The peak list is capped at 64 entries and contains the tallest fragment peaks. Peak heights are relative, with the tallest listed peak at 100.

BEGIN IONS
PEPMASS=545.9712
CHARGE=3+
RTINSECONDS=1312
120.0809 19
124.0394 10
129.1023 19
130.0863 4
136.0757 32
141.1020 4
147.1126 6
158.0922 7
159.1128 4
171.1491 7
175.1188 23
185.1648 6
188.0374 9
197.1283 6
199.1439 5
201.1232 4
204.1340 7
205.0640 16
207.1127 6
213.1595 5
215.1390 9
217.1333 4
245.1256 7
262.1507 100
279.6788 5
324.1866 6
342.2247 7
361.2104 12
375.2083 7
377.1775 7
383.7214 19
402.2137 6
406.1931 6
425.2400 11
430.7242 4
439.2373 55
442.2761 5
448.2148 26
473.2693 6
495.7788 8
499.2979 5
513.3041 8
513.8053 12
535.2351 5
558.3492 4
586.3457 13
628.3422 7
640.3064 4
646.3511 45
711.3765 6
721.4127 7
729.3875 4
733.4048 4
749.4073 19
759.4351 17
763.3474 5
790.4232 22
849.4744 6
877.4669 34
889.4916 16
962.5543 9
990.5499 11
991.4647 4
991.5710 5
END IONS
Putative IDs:
- (cam)-KRPFYQIVVADSR: 0.35
- K(cam)RPFYQIVVADSR: 0.15
- another sequence or form: 0.50
The peaks do not settle the modification site.
Fragment annotation (first sequence): 120.0809: Imm-F, 136.0757: Imm-Y, 158.0922: y(1)-NH3, 171.1491: int VV-CO, 175.1188: y(1), 185.1648: int IV-CO, 199.1439: int VV, 213.1595: int IV, 245.1256: y(2)-NH3, 262.1507: y(2), 342.2247: b(2), 375.2083: b(5)++, 377.1775: y(3), 430.7242: b(6)-NH3++, 439.2373: b(6)++, 448.2148: y(4), 495.7788: b(7)++, 558.3492: a(4), 586.3457: b(4), 628.3422: y(6)-H2O, 646.3511: y(6), 721.4127: a(5), 749.4073: b(5), 759.4351: y(7), 849.4744: a(6), 877.4669: b(6), 962.5543: a(7), 990.5499: b(7)

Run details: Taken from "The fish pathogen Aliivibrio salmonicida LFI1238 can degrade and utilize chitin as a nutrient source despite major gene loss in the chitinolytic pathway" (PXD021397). This sample is of Aliivibrio salmonicida LFI1238 origin. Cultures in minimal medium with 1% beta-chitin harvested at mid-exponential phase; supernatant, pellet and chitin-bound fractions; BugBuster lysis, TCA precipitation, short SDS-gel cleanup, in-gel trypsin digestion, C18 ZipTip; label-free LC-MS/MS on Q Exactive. Experimental condition: strain: LFI1238; medium: minimal medium with 1% beta-chitin as sole carbon source; time: mid-exponential phase. Proteins were digested with trypsin. MS/MS on Q Exactive, fragmentation by HCD.